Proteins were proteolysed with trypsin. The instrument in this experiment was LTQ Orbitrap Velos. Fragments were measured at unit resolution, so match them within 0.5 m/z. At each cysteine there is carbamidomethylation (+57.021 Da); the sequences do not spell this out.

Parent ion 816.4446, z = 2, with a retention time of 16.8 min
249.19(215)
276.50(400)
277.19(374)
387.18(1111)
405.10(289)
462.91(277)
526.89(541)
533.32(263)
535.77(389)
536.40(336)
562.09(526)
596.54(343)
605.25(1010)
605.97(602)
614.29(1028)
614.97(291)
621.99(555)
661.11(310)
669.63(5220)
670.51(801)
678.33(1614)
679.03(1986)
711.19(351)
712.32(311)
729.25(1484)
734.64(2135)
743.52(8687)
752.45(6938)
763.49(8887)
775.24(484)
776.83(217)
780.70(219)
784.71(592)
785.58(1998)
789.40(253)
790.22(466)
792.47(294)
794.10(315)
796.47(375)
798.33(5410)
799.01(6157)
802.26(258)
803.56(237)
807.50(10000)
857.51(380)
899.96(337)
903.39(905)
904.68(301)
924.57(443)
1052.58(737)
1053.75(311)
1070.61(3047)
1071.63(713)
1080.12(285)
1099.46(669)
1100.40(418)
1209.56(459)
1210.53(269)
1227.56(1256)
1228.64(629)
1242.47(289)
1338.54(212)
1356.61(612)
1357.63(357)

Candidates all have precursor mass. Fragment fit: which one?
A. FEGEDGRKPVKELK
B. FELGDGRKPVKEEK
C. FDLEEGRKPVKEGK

Best fit: B

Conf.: secure
Fragment annotation:
405.10,y3 +EEK
533.32,y4 +K
729.25,y6 +PV
857.51,y7 +K
1070.61,y9 +GR
535.77,y9(2+)
678.33,y12(2+) +LGD
562.09,b5
775.24,b7 +GR
903.39,b8 +K
1099.46,b10 +PV
1227.56,b11 +K
1356.61,b12 +E
743.52,b13(2+) +E
387.18,y3-H2O
1052.58,y9-H2O
1209.56,b11-H2O
605.25,b11-H2O(2+)
614.29,y5-H2O or b11(2+)
807.50,p-H2O(2+)
1053.75,y9-H2O isotope
1071.63,y9 isotope
1100.40,b10 isotope
1228.64,b11 isotope
1357.63,b12 isotope